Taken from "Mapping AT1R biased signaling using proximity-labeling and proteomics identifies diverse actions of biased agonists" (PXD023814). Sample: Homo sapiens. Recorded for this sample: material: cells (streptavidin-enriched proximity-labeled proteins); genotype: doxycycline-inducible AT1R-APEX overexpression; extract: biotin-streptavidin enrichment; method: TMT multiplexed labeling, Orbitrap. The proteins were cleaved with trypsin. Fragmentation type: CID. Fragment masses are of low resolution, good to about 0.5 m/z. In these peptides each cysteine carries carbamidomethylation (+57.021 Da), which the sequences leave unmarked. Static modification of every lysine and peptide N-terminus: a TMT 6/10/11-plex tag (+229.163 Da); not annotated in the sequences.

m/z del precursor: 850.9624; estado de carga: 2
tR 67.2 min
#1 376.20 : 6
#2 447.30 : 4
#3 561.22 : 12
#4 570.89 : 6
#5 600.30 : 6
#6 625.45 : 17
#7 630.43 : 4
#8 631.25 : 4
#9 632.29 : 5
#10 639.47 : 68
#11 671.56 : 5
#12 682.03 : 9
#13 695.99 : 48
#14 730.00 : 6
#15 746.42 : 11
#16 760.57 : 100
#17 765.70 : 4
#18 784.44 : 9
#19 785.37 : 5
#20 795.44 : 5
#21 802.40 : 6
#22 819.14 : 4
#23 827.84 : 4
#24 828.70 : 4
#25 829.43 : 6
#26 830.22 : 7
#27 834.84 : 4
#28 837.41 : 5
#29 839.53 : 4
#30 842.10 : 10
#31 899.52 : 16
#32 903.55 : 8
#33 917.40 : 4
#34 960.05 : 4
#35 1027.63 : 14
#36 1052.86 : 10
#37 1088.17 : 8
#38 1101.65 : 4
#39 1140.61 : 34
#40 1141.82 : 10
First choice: QLEAIDQLHLEY - 0.99
Formula: C74[13C]4H122N17[15N]O24 | Precursor mass error: +7.0 ppm | Share of listed intensity explained: 66% | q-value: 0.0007 | Protein match: Alpha-actinin-4 (ACTN4, O43707) | Measured neutral mass: 1699.910 Da | Specificity: one end was not made by the enzyme
Ion assignments: 561.22 y4, 600.30 b3, 639.47 b9²⁺, 695.99 b10²⁺, 760.57 b11²⁺, 784.44 b5, 802.40 y6, 842.10 parent-H2O²⁺, 899.52 b6, 917.40 y7, 1027.63 b7, 1101.65 y9, 1140.61 b8